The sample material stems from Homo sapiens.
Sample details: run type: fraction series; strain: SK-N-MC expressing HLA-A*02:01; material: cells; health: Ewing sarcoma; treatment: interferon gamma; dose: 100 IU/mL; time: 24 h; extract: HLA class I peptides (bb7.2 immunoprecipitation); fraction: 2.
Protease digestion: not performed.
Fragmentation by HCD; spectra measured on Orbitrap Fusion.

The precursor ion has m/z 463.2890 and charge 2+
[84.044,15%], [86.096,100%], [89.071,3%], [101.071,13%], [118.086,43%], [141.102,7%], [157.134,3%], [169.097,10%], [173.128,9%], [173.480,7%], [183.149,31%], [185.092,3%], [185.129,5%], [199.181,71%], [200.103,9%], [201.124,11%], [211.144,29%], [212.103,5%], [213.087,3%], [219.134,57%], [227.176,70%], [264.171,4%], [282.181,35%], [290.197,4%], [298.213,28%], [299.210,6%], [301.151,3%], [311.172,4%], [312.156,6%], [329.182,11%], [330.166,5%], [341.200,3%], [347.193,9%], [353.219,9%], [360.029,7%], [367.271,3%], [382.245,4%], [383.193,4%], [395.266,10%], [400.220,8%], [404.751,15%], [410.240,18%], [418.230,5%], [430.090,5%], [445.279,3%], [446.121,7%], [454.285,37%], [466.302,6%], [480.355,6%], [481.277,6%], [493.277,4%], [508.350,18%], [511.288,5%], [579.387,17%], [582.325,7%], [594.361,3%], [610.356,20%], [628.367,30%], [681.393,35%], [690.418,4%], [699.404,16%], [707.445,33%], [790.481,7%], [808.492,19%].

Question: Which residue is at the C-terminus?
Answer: Valine, i.e. V.

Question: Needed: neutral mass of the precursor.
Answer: 924.563 Da, which is the difference m/z − 1.00728 multiplied by 2.

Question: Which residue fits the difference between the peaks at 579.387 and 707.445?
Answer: gap=128.058; residue=glutamine (Q); residue mass=128.059

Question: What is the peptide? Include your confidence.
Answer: LLAPLAQTV
Chance of being right: 0.99

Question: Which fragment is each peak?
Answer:
y1 +V: 118.086
y2 +T: 219.134
y3 +Q: 347.193
y4 +A: 418.230
y6 +PL: 628.367
y7 +A: 699.404
b2 +LL: 227.176
b3 +A: 298.213
b4 +P: 395.266
b5 +L: 508.350
b6 +A: 579.387
b7 +Q: 707.445
b8 +T: 808.492
y2-18: 201.124
y3-18: 329.182
y3-17: 330.166
y4-18: 400.220
y6-18: 610.356
y7-18: 681.393
b7-17: 690.418
b8-18: 790.481
a2: 199.181
a4: 367.271
a5: 480.355
precursor-18^2: 454.285
internal-AP-28: 141.102
internal-LA-28: 157.134
internal-AP: 169.097
internal-PL-28: 183.149
internal-LA: 185.129
internal-AQ: 200.103
internal-PL: 211.144
internal-LAP: 282.181
internal-AQT: 301.151
internal-APLA: 353.219
internal-PLAQ: 410.240
internal-PLAQT: 511.288
Q-17 immonium: 84.044
L/I immonium: 86.096
Q immonium: 101.071

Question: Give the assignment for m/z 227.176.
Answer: Identity of m/z 227.176: b2 - the first 2 residues (LL), charge 1+.

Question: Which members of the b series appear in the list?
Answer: b2, b3, b4, b5, b6, b7 and b8.

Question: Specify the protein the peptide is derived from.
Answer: Anillin (ANLN, Q9NQW6), residues 609 to 617.